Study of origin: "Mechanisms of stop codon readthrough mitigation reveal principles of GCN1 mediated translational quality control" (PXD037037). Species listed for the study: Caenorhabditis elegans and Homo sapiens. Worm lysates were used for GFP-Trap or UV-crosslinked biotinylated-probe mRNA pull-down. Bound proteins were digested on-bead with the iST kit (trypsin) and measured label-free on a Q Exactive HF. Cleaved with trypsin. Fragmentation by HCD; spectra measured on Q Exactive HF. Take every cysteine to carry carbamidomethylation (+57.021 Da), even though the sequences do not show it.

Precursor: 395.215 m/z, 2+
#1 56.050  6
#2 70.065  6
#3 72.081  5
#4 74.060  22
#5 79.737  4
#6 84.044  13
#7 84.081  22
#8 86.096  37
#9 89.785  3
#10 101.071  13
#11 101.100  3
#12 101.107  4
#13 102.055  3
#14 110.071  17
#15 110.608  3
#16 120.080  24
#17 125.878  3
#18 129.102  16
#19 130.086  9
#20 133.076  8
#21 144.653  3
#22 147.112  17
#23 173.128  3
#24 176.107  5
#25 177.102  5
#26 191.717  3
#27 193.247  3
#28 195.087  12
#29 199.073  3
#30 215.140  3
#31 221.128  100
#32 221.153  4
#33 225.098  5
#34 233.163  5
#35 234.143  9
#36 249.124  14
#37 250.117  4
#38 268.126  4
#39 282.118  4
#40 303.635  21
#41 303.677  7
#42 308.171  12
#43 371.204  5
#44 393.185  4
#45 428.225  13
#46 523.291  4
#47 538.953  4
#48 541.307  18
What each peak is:
221.128,a2+
86.096,Imm-L/I
120.080,Imm-F
84.081,Imm-K-NH3
74.060,a1+
541.307,y5+
110.071,Imm-H
147.112,y1+
129.102,y1-H2O+
249.124,b2+
428.225,y4+
195.087,int GH
308.171,int IGH
130.086,y1-NH3+
234.143,y2+
371.204,y3+
225.098,int HS
101.107,Imm-K
282.118,int GHS
523.291,y5-H2O+
Likeliest peptide: TFIGHSK (99%)
Modifications: none
Monoisotopic mass: 788.4181 Da
Share of listed intensity explained: 71%
Bonds covered: 5 of 6
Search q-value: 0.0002
Organism: Homo sapiens